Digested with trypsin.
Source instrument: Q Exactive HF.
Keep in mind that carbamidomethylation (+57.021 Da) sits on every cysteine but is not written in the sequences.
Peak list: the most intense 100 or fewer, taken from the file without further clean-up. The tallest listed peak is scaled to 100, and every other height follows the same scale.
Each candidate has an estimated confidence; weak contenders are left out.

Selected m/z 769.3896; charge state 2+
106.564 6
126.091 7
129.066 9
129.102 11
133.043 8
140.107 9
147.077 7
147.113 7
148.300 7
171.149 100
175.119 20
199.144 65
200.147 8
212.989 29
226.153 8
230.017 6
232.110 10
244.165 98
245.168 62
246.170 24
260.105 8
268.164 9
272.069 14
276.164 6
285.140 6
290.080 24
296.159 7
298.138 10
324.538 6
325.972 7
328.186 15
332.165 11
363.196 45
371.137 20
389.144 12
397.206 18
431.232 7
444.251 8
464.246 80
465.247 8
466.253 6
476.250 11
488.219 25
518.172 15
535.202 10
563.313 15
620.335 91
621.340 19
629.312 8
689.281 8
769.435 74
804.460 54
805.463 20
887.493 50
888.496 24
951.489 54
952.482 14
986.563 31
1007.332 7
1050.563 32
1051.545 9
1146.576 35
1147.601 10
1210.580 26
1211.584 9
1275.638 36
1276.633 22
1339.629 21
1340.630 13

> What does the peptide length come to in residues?
13 amino acid residues.

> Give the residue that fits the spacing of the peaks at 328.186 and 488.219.
Measured gap 160.033 versus residue mass 160.031: a match to cysteine (C) with carbamidomethylation.

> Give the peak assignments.
133.043 imm. C(cam), 171.149 a2, 175.119 y1, 199.144 b2, 200.147 b2 M+1, 232.110 internal-CV-CO, 260.105 internal-CV, 272.069 internal-EC-H2O, 276.164 y2, 290.080 internal-EC, 328.186 b3, 332.165 internal-M[+15.9949]K[+56.0262], 363.196 y3, 431.232 internal-VM[+15.9949]K[+56.0262], 444.251 y8-CH4SO++, 464.246 y4, 465.247 y4 M+1, 476.250 y8++, 488.219 b4, 563.313 y5, 620.335 y6, 621.340 y6 M+1, 804.460 y7, 805.463 y7 M+1, 887.493 y8-CH4SO, 888.496 y8-CH4SO M+1, 951.489 y8, 986.563 y9-CH4SO, 1050.563 y9, 1210.580 y10, 1211.584 y10 M+1, 1275.638 y11-CH4SO, 1276.633 y11-CH4SO M+1, 1339.629 y11, 1340.630 y11 M+1

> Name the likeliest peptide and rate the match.
VVECVM[+15.9949]K[+56.0262]GVTSTR, probability 0.90

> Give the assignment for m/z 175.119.
The annotation at m/z 175.119 is y1, which stands for the last residue (R), charge 1+.

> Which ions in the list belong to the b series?
b2, b3 and b4.